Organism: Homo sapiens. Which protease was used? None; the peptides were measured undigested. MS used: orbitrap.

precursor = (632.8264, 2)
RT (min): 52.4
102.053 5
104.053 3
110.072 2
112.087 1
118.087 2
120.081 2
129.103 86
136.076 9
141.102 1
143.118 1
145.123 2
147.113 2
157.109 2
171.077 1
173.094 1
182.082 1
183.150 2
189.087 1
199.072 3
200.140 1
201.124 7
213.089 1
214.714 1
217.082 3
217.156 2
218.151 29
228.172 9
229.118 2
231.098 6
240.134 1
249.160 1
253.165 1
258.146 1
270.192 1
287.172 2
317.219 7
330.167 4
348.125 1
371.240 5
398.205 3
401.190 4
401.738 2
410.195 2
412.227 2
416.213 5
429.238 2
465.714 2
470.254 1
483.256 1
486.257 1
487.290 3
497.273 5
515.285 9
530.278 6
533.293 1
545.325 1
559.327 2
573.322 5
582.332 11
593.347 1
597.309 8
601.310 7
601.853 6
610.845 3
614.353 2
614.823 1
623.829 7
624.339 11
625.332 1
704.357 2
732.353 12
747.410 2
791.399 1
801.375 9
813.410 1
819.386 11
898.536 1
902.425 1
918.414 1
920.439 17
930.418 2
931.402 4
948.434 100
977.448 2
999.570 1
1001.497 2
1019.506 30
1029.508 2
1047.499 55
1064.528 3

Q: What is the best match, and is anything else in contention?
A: RLMEAMSEVKA, 99%

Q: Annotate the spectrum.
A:
immonium M: 104.053
immonium R-NH3: 112.087
internal SE-CO: 189.087
internal SE-H2O: 199.072
y2-H2O: 200.140
y2-NH3: 201.124
internal SE: 217.082
y2: 218.151
internal VK: 228.172
internal EV: 229.118
b2-NH3: 253.165
y5-H2O++: 258.146
b2: 270.192
y3: 317.219
internal MSE: 348.125
b7-H2O++: 401.190
b7++: 410.195
y4-NH3: 429.238
b8-H2O++: 465.714
y5-H2O: 515.285
b4: 530.278
y5: 533.293
a5: 573.322
b5: 601.310
a6: 704.357
b6: 732.353
b7-H2O: 801.375
b7: 819.386
a8: 920.439
b8-H2O: 930.418
b8-NH3: 931.402
b8: 948.434
y9-H2O: 977.448
a9: 1019.506
b9: 1047.499